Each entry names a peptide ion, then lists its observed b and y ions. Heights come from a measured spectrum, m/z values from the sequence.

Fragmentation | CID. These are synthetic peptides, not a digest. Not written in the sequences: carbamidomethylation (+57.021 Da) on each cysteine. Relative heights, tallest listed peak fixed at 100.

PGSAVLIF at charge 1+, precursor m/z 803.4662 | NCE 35
ion 638.387: 100.0 <b7>,
ion 525.303: 72.0 <b6>,
ion 412.219: 25.0 <b5>,
ion 313.151: 9.0 <b4>,
ion 242.114: 2.0 <b3>

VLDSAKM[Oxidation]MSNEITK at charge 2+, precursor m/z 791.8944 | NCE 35
ion 761.386: 100.0 <b7>,
ion 628.305: 54.5 <y11^2>,
ion 685.818: 54.5 <y12^2>,
ion 969.438: 50.0 <y8>,
ion 691.362: 18.2 <y6>,
ion 1097.533: 18.2 <y9>,
ion 614.351: 13.6 <b6>,
ion 1335.628: 13.6 <b12>,
ion 248.160: 9.1 <y2>,
ion 361.245: 9.1 <y3>,
ion 486.256: 9.1 <b5>,
ion 549.270: 9.1 <y9^2>,
ion 604.330: 9.1 <y5>,
ion 718.842: 9.1 <b13^2>,
ion 742.360: 9.1 <y13^2>,
ion 892.427: 9.1 <b8>,
ion 1168.570: 9.1 <y10>,
ion 1222.544: 9.1 <b11>,
ion 1370.629: 9.1 <y12>,
ion 490.287: 4.5 <y4>,
ion 611.776: 4.5 <b11^2>,
ion 1436.676: 4.5 <b13>

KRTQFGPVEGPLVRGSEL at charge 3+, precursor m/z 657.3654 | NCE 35
ion 927.526: 100.0 <y9>,
ion 522.285: 78.0 <b9^2>,
ion 870.504: 73.0 <y8>,
ion 919.997: 56.0 <b17^2>,
ion 1056.568: 47.0 <y10>,
ion 435.756: 39.0 <y8^2>,
ion 550.796: 37.0 <b10^2>,
ion 457.764: 35.0 <b8^2>,
ion 718.399: 30.0 <b6>,
ion 561.299: 27.0 <y5>,
ion 921.497: 22.0 <y17^2>,
ion 914.521: 20.0 <b8>,
ion 1100.585: 20.0 <b10>,
ion 1043.563: 19.0 <b9>,
ion 783.449: 17.0 <b14^2>,
ion 705.399: 14.0 <b13^2>,
ion 773.452: 14.0 <y7>,
ion 464.267: 13.0 <y9^2>,
ion 626.848: 13.0 <y12^2>,
ion 514.310: 12.0 <b4>,
ion 855.476: 10.0 <b16^2>,
ion 408.230: 8.0 <b7^2>,
ion 599.322: 8.0 <b11^2>,
ion 528.788: 7.0 <y10^2>,
ion 660.367: 7.0 <y6>,
ion 661.378: 6.0 <b5>,
ion 811.960: 4.0 <b15^2>,
ion 1155.637: 4.0 <y11>,
ion 285.203: 3.0 <b2>,
ion 359.703: 3.0 <b6^2>,
ion 387.229: 3.0 <y7^2>,
ion 578.322: 3.0 <y11^2>,
ion 728.893: 3.0 <y14^2>,
ion 843.446: 3.0 <y16^2>,
ion 386.251: 2.0 <b3>,
ion 815.452: 2.0 <b7>,
ion 331.193: 1.0 <b5^2>,
ion 1252.690: 1.0 <y12>,
ion 1309.711: 1.0 <y13>

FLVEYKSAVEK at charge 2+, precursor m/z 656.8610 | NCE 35
ion 526.785: 100.0 <y9^2>,
ion 953.494: 58.0 <y8>,
ion 1052.562: 45.0 <y9>,
ion 824.451: 44.0 <y7>,
ion 261.160: 26.0 <b2>,
ion 533.293: 26.0 <y5>,
ion 583.327: 21.0 <y10^2>,
ion 1037.567: 13.0 <b9>,
ion 1166.609: 12.0 <b10>,
ion 360.228: 7.0 <b3>,
ion 412.729: 7.0 <y7^2>,
ion 489.271: 7.0 <b4>,
ion 661.388: 6.0 <y6>,
ion 276.155: 5.0 <y2>,
ion 446.261: 4.0 <y4>,
ion 938.498: 4.0 <b8>,
ion 375.224: 3.0 <y3>,
ion 477.251: 3.0 <y8^2>,
ion 867.461: 3.0 <b7>,
ion 390.718: 2.0 <b6^2>,
ion 780.429: 2.0 <b6>,
ion 1165.646: 1.0 <y10>

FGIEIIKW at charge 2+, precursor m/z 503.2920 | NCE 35
ion 801.487: 100.0 <y6>,
ion 688.403: 74.0 <y5>,
ion 673.392: 72.0 <b6>,
ion 333.192: 57.0 <y2>,
ion 205.097: 56.0 <y1>,
ion 560.308: 48.0 <b5>,
ion 446.276: 38.0 <y3>,
ion 447.224: 38.0 <b4>,
ion 559.360: 33.0 <y4>,
ion 401.247: 20.0 <y6^2>,
ion 318.181: 15.0 <b3>,
ion 858.508: 13.0 <y7>,
ion 429.758: 3.0 <y7^2>

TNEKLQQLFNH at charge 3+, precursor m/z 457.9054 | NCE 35
ion 578.809: 100.0 <y9^2>,
ion 417.188: 39.0 <y3>,
ion 530.272: 33.0 <y4>,
ion 635.831: 23.0 <y10^2>,
ion 514.288: 21.0 <y8^2>,
ion 216.098: 19.0 <b2>,
ion 658.331: 17.0 <y5>,
ion 421.722: 9.0 <b7^2>,
ion 357.693: 8.0 <b6^2>,
ion 156.077: 7.0 <y1>,
ion 478.264: 7.0 <b8^2>,
ion 714.378: 7.0 <b6>,
ion 345.140: 5.0 <b3>,
ion 393.698: 5.0 <y6^2>,
ion 586.320: 5.0 <b5>,
ion 265.640: 4.0 <y4^2>,
ion 270.120: 4.0 <y2>,
ion 842.437: 4.0 <b7>,
ion 329.669: 3.0 <y5^2>,
ion 450.240: 3.0 <y7^2>,
ion 551.798: 3.0 <b9^2>,
ion 786.389: 2.0 <y6>,
ion 473.235: 1.0 <b4>,
ion 899.473: 1.0 <y7>

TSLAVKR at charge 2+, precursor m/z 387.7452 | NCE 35
ion 293.705: 100.0 <y5^2>,
ion 473.319: 88.0 <y4>,
ion 586.404: 57.0 <y5>,
ion 337.221: 42.0 <y6^2>,
ion 402.282: 40.0 <y3>,
ion 175.119: 22.0 <y1>,
ion 189.087: 22.0 <b2>,
ion 303.214: 17.0 <y2>,
ion 373.208: 15.0 <b4>,
ion 302.171: 9.0 <b3>,
ion 472.277: 6.0 <b5>,
ion 673.436: 5.0 <y6>,
ion 237.163: 4.0 <y4^2>

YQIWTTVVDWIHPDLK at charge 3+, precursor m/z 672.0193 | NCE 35
ion 861.964: 100.0 <y14^2>,
ion 805.422: 49.0 <y13^2>,
ion 292.129: 21.0 <b2>,
ion 712.383: 12.0 <y12^2>,
ion 405.213: 8.0 <b3>,
ion 260.197: 6.0 <y2>,
ion 472.277: 6.0 <y4>,
ion 609.336: 6.0 <y5>,
ion 877.930: 6.0 <b14^2>,
ion 661.859: 4.0 <y11^2>,
ion 925.994: 4.0 <y15^2>,
ion 591.293: 3.0 <b4>,
ion 611.335: 3.0 <y10^2>,
ion 454.753: 2.0 <y7^2>,
ion 512.267: 2.0 <y8^2>,
ion 561.801: 2.0 <y9^2>,
ion 722.420: 2.0 <y6>,
ion 1023.526: 2.0 <y8>,
ion 1122.594: 2.0 <y9>,
ion 771.891: 1.0 <b12^2>,
ion 892.456: 1.0 <b7>,
ion 908.499: 1.0 <y7>

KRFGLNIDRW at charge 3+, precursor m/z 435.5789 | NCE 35
ion 476.225: 100.0 <y3>,
ion 589.309: 78.0 <y4>,
ion 361.198: 21.0 <y2>,
ion 703.352: 19.0 <y5>,
ion 472.769: 18.0 <b8^2>,
ion 602.377: 13.0 <b5>,
ion 415.256: 12.0 <b7^2>,
ion 295.158: 10.0 <y4^2>,
ion 301.692: 9.0 <b5^2>,
ion 550.820: 8.0 <b9^2>,
ion 358.714: 7.0 <b6^2>,
ion 352.180: 6.0 <y5^2>,
ion 205.097: 4.0 <y1>,
ion 510.767: 4.0 <y8^2>,
ion 716.420: 4.0 <b6>,
ion 408.722: 3.0 <y6^2>,
ion 489.293: 3.0 <b4>,
ion 181.103: 2.0 <y2^2>,
ion 285.203: 2.0 <b2>

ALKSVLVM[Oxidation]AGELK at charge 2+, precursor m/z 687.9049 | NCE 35
ion 595.844: 100.0 <y11^2>,
ion 1062.586: 96.0 <y10>,
ion 876.486: 73.0 <y8>,
ion 763.402: 49.0 <y7>,
ion 975.554: 40.0 <y9>,
ion 664.333: 32.0 <y6>,
ion 612.408: 28.0 <b6>,
ion 499.324: 22.0 <b5>,
ion 1115.613: 20.0 <b11>,
ion 711.476: 19.0 <b7>,
ion 400.255: 15.0 <b4>,
ion 517.298: 14.0 <y5>,
ion 1228.697: 12.0 <b12>,
ion 652.386: 11.0 <y12^2>,
ion 260.197: 10.0 <y2>,
ion 446.261: 10.0 <y4>,
ion 858.512: 10.0 <b8>,
ion 313.223: 9.0 <b3>,
ion 986.570: 9.0 <b10>,
ion 929.549: 7.0 <b9>,
ion 1190.681: 6.0 <y11>,
ion 382.205: 5.0 <y7^2>,
ion 389.239: 5.0 <y3>,
ion 558.310: 4.0 <b11^2>,
ion 614.852: 4.0 <b12^2>,
ion 429.760: 2.0 <b8^2>,
ion 438.747: 1.0 <y8^2>,
ion 488.281: 1.0 <y9^2>,
ion 531.797: 1.0 <y10^2>

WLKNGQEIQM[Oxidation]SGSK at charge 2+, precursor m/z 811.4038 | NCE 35
ion 661.822: 100.0 <y12^2>,
ion 1194.542: 63.8 <y11>,
ion 1080.499: 38.3 <y10>,
ion 653.292: 36.2 <y6>,
ion 766.376: 21.3 <y7>,
ion 895.419: 19.2 <y8>,
ion 542.309: 17.0 <b4>,
ion 738.351: 17.0 <b13^2>,
ion 969.515: 17.0 <b8>,
ion 525.234: 14.9 <y5>,
ion 718.364: 14.9 <y13^2>,
ion 1322.637: 14.9 <y12>,
ion 378.198: 10.6 <y4>,
ion 727.389: 8.5 <b6>,
ion 856.431: 8.5 <b7>,
ion 1097.574: 8.5 <b9>,
ion 1244.609: 8.5 <b10>,
ion 540.753: 6.4 <y10^2>,
ion 300.171: 4.3 <b2>,
ion 428.266: 4.3 <b3>,
ion 599.330: 4.3 <b5>,
ion 622.808: 4.3 <b10^2>,
ion 1023.478: 4.3 <y9>,
ion 291.166: 2.1 <y3>,
ion 666.324: 2.1 <b11^2>,
ion 1331.641: 2.1 <b11>

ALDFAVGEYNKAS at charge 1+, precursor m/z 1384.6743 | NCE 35
ion 1279.632: 100.0 <b12>,
ion 1085.526: 38.0 <y10>,
ion 768.352: 22.0 <y7>,
ion 867.421: 14.0 <y8>,
ion 966.457: 14.0 <b9>,
ion 803.393: 12.0 <b8>,
ion 1200.553: 11.0 <y11>,
ion 938.458: 10.0 <y9>,
ion 1208.595: 10.0 <b11>,
ion 1080.500: 9.0 <b10>,
ion 617.329: 6.0 <b6>,
ion 582.288: 5.0 <y5>,
ion 674.351: 4.0 <b7>,
ion 518.261: 3.0 <b5>,
ion 711.331: 3.0 <y6>